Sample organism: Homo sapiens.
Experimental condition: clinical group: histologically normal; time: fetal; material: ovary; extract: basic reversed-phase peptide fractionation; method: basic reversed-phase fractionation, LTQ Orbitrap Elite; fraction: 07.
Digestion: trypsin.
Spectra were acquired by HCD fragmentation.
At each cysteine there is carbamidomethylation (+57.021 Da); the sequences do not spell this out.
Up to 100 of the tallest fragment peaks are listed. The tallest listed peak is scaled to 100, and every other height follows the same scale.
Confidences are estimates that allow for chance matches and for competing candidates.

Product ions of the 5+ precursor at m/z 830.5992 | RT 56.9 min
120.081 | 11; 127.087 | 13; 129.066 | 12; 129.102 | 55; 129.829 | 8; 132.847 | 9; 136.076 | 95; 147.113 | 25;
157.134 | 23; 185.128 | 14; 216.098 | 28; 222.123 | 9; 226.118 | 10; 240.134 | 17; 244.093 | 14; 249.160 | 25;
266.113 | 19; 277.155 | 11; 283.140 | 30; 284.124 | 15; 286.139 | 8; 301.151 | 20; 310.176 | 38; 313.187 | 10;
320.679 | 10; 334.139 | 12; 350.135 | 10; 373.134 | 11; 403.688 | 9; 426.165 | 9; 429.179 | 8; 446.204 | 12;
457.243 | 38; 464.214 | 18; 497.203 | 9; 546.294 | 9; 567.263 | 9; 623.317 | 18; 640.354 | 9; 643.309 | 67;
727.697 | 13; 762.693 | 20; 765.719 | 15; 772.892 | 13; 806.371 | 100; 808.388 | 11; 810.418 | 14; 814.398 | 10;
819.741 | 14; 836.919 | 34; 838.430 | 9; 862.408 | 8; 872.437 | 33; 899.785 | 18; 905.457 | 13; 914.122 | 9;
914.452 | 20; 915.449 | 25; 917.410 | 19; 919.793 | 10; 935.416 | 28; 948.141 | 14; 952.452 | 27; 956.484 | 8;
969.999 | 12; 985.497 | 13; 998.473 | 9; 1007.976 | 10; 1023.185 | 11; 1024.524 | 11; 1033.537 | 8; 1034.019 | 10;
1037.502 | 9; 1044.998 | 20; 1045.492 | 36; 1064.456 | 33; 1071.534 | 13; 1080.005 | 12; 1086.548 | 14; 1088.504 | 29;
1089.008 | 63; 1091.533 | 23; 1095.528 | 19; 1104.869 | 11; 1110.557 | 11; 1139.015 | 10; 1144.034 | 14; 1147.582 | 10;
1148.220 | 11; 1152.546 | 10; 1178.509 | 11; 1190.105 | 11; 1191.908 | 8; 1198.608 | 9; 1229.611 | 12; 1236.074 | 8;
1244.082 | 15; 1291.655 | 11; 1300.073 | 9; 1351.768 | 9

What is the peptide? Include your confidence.
[Carbamyl]-EKYIDQEELNKTKPIWTRNPDDITNEEYGEFYK (0.98)

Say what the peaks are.
imm F 120.08
y1-H2O+ 129.10
imm Y 136.08
y1+ 147.11
b2-H2O+ 283.14
b2-NH3+ 284.12
b2+ 301.15
y2+ 310.18
int(GEF) 334.14
int(EYG) 350.14
int(DQE) 373.13
y6++ 403.69
b3-H2O+ 446.20
y3+ 457.24
b3+ 464.21
int(YGEF) 497.20
y5+ 643.31
y6+ 806.37
y15++ 917.41
b22+++ 919.79
y7+ 935.42
y25+++ 1024.52
y8+ 1064.46
b17-H2O++ 1071.53
y27+++ 1110.56
y18++ 1139.02
y9+ 1178.51
y20++ 1244.08

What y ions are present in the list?
y1, y2, y3, y5, y6, y7, y8, y9, y15, y18, y20, y25 and y27.